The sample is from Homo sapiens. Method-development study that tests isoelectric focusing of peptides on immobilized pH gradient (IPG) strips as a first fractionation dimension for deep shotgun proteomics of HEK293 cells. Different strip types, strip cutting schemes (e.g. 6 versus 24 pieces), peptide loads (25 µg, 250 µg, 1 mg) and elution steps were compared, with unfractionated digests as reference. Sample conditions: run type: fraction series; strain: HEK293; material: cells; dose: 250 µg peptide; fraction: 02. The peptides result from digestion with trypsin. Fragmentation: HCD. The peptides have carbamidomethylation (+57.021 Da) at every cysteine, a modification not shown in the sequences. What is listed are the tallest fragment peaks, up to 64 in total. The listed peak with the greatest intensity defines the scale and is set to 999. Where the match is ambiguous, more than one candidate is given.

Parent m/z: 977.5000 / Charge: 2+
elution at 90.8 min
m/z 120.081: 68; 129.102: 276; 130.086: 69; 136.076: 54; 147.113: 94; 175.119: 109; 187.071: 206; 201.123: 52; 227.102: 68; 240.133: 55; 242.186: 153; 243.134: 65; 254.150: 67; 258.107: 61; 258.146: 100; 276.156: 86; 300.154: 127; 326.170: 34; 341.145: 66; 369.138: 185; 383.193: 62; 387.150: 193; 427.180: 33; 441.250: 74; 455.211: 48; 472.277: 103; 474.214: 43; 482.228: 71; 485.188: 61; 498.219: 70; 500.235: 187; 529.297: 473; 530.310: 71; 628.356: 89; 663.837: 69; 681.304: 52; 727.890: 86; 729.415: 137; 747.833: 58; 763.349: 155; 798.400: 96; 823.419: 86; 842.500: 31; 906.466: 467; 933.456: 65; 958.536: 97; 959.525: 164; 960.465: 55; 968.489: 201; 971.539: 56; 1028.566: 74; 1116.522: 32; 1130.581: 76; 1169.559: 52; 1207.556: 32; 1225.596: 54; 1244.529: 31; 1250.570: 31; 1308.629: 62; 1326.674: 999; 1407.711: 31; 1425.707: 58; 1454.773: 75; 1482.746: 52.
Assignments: 147.113 is y(1) +K; 276.156 is y(2) +Q(+0.98); 472.277 is y(4) +PV; 529.297 is y(5) +G; 729.415 is y(7) +TV; 842.500 is y(8) +I; 971.539 is y(9) +E; 1326.674 is y(12) +PEE; 1454.773 is y(13) +K; 727.890 is y(13)++; 258.107 is b(3) +EAG; 387.150 is b(4) +E; 500.235 is b(5) +L; 1225.596 is b(11); 1425.707 is b(13) +TV; 1482.746 is b(14) +G; 129.102 is y(1)-H2O; 130.086 is y(1)-NH3; 258.146 is y(2)-H2O; 369.138 is b(4)-H2O; 482.228 is b(5)-H2O; 1308.629 is b(12)-H2O; 1407.711 is b(13)-H2O; 968.489 is p-H2O++; 187.071 is int. GE; 201.123 is int. TV; 227.102 is int. PE; 242.186 is int. LK; 243.134 is int. EL; 254.150 is int. VGP; 300.154 is int. GEL; 326.170 is int. PVQ(+0.98); 383.193 is int. GPVQ(+0.98); 485.188 is int. PEEE
Peptide: EAGELKPEEEITVGPVQ(+0.98)K
Confidence in the match: very high, 99%
Chemical formula: C85H140N20O32; Calculated mass: 1952.9943 Da; Bonds covered: 11 of 17; Protein match: Coatomer subunit beta (COPB1, P53618); Species: Homo sapiens; Observed mass: 1952.985 Da; Order not fixed by the main ion series: E1-G3, P7-E9, T12-V13, P15-V16